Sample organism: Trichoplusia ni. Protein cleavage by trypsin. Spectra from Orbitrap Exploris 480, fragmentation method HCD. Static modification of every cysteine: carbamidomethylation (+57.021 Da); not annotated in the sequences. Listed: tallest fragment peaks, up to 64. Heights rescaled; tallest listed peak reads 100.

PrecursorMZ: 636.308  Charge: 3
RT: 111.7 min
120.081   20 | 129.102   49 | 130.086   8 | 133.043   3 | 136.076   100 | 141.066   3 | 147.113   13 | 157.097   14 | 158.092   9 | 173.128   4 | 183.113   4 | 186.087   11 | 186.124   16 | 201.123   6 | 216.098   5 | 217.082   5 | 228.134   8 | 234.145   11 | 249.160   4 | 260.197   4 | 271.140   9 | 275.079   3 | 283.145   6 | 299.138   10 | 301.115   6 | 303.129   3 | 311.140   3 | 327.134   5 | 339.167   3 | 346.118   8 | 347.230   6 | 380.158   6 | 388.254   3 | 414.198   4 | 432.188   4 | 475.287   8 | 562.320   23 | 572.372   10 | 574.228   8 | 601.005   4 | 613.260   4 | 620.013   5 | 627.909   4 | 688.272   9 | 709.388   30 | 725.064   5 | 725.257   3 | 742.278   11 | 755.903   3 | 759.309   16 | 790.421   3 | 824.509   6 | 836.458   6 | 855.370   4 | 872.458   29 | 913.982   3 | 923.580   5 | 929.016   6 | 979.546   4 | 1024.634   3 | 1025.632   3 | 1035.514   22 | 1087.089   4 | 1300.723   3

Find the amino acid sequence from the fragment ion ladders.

The 3+ precursor ion, m/z 636.308, has neutral mass 1905.902 Da.

We read the y series from the C-terminus, starting from water plus a proton (19.018):
y1 147.113: +128.095 = K
y2 260.197: +113.084 = L/I
y3 388.254: +128.057 = Q
y4 475.287: +87.033 = S
y5 562.320: +87.033 = S
y6 709.388: +147.068 = F
y7 872.458: +163.070 = Y
y8 1035.514: +163.056 = Y
Whole peptide (MH+) minus the last y ion: 871.40 = a gap, not read here

b series, N-terminal residue first, counted from a proton (1.007):
b2 186.087: +185.080 = a gap, perhaps A + N, or G + Q
b3 301.115: +115.028 = D
b4 414.198: +113.083 = L/I
b5 574.228: +160.030 = C(+57.02)
b6 688.272: +114.044 = N
b7 759.309: +71.037 = A

The complement of y 1035.514 lies 113.09 from b 759.309: L/I

These steps get as far as <185.080>DLCNALYYFSSQLK, leaving the gaps open. L = Leu or Ile.

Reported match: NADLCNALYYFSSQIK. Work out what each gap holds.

185.080 = NA (calculated 185.080)
The peptide's calculated mass is 1905.893 Da.

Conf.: near certain
Peak labels:
  120.081 immonium F
  129.102 y1-H2O
  130.086 y1-NH3
  133.043 immonium C(cam)
  136.076 immonium Y
  147.113 y1
  158.092 a2
  186.087 b2
  216.098 internal SQ
  260.197 y2
  275.079 internal CN
  283.145 internal YF-CO
  299.138 internal YY-CO
  301.115 b3
  303.129 internal SSQ
  311.140 internal YF
  327.134 internal YY
  346.118 internal CNA
  388.254 y3
  414.198 b4
  475.287 y4
  562.320 y5
  574.228 b5
  688.272 b6
  709.388 y6
  742.278 b7-NH3
  759.309 b7
  855.370 b8-NH3
  872.458 y7
  1035.514 y8